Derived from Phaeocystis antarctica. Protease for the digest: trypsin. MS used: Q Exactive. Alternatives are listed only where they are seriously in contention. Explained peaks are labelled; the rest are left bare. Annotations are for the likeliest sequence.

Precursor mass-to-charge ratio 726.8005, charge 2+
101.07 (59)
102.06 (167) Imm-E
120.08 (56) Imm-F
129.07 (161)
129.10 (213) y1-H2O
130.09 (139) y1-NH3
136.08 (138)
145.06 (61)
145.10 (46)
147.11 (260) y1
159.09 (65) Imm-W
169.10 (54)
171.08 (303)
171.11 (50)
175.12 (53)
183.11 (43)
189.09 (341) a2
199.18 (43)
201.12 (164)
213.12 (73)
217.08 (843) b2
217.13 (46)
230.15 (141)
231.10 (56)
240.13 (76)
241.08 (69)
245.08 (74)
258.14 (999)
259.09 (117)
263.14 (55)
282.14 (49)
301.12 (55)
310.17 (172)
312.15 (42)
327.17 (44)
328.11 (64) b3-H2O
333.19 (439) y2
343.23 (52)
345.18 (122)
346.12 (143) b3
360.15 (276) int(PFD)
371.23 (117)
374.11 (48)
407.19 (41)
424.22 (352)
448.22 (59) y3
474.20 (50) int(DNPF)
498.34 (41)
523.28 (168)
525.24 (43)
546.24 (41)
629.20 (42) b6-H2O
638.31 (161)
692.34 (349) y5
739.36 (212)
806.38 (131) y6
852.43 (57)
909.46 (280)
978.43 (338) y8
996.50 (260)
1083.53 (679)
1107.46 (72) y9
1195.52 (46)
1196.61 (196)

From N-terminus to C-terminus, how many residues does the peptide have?
12 residues.

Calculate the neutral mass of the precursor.
Applying (m/z − 1.00728) × 2 yields 1451.586 Da.

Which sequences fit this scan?
TDEEGDNPFDWK
Probability correct: 99%
Alternatives: none found
Probably co-isolated: SGLLSSGLTDVNYK, 2+, precursor 727.38. Ions: b2 145.06, b3 258.14, y2 310.17, b4 371.23, y3 424.22, y4 523.28, y5 638.31, y6 739.36, y8 909.46, y9 996.50, y10 1083.53, y11 1196.61